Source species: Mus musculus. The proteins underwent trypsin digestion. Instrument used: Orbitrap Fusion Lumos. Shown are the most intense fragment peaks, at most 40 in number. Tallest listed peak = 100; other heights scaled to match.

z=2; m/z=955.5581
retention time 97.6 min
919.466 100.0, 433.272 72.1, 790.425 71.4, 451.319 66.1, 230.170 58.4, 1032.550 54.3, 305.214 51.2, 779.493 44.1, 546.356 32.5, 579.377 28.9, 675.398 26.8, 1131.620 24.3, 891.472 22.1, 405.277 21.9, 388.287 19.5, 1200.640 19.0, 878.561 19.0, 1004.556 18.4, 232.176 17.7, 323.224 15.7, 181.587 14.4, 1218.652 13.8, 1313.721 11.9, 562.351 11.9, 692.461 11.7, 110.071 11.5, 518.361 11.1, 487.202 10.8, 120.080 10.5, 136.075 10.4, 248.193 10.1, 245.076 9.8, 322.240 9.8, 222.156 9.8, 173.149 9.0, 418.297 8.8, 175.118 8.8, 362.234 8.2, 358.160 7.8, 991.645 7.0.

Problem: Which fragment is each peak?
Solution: 451.319: y1 | 579.377: y2 | 692.461: y3 | 779.493: y4 | 878.561: y5 | 991.645: y6 | 433.272: b1 | 546.356: b2 | 675.398: b3 | 790.425: b4 | 919.466: b5 | 1032.550: b6 | 1131.620: b7 | 1218.652: b8 | 562.351: y2-NH3 | 1200.640: b8-H2O | 1313.721: b9-H2O | 405.277: a1 | 518.361: a2 | 891.472: a5 | 1004.556: a6 | 245.076: int ED | 358.160: int LED | 487.202: int LEDE | 305.214: tag ion

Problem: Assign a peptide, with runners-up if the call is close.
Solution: (+304.21)-QLEDELVSLQK(+304.21) - confident

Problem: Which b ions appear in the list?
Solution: b1, b2, b3, b4, b5, b6, b7 and b8.

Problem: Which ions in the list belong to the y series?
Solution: y1, y2, y3, y4, y5 and y6.

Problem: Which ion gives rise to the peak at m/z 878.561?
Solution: m/z 878.561 is identified as y5, representing the last 5 residues (VSLQK), charge 1+.